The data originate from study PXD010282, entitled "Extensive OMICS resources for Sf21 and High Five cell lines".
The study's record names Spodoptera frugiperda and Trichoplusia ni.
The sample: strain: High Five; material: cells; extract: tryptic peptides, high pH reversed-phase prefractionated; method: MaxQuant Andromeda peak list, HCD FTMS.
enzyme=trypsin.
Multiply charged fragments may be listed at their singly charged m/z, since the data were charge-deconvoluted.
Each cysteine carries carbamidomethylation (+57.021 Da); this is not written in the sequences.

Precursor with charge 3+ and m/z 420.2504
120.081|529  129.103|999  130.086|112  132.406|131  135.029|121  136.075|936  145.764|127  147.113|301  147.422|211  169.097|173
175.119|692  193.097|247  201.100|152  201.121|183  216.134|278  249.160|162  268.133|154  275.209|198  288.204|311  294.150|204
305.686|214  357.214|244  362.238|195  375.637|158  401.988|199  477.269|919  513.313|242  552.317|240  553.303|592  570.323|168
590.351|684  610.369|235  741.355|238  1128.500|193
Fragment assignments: [(147.113, "y1 +K"), (275.209, "y2 +K"), (362.238, "y3 +S"), (477.269, "y4 +D"), (590.351, "y5 +I"), (357.214, "b3 +KDL"), (570.323, "b5 +VN"), (129.103, "y1-H2O"), (130.086, "y1-NH3"), (552.317, "b5-H2O"), (553.303, "b5-NH3"), (216.134, "a2")]
Leading candidate: KDLVNVIDSKK (0.99)
Modified residues: none
Theoretical neutral mass: 1257.7293 Da
Mass error: +0.1 ppm
Matched intensity: 46%
From protein: Nesprin-1-like isoform X1 (LOC113497210, A0A7E5VVT2)
Location: 10108-10118
Organism: Trichoplusia ni
Precursor neutral mass: 1257.729 Da